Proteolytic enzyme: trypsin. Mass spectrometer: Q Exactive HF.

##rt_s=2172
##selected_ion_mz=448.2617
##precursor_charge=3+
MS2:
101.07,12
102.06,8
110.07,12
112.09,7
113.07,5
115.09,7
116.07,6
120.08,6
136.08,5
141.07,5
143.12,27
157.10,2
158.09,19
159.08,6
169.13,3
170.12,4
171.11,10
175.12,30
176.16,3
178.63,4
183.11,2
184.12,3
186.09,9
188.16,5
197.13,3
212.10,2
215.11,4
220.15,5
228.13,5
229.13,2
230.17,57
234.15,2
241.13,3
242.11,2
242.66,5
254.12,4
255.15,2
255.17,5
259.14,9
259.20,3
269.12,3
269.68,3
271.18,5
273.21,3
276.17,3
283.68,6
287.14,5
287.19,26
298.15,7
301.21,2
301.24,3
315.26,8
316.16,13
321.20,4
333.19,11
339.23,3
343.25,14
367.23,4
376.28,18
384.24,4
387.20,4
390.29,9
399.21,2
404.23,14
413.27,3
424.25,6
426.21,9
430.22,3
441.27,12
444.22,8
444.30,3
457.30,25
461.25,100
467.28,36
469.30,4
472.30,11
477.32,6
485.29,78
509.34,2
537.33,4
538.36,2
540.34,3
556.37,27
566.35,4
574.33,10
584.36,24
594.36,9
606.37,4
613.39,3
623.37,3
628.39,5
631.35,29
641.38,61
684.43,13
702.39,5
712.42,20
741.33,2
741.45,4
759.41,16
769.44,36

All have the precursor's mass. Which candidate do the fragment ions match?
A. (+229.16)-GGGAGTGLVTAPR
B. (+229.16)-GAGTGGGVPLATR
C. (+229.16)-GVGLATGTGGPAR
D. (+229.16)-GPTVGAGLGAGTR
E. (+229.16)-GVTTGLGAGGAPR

Result: D, (+229.16)-GPTVGAGLGAGTR.

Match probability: 0.99
Identified fragments:
ion	m/z
y1	175.12
y2	276.17
y3	333.19
y4	404.23
y5	461.25
y6	574.33
y7	631.35
y8	702.39
y9	759.41
b1	287.19
b2	384.24
b3	485.29
b4	584.36
b5	641.38
b6	712.42
b7	769.44
y1-17	158.09
y2-17	259.14
y3-17	316.16
y4-17	387.20
y5-17	444.22
b3-18	467.28
b4-18	566.35
b5-18	623.37
a1	259.20
a3	457.30
a4	556.37
a5	613.39
a6	684.43
internal GT-18	141.07
internal GL-28	143.12
internal VG	157.10
internal GT	159.08
internal GL	171.11
internal GAG	186.09
internal VGA	228.13
internal GAGT	287.14
imm(R-17)	112.09
whole tag	230.17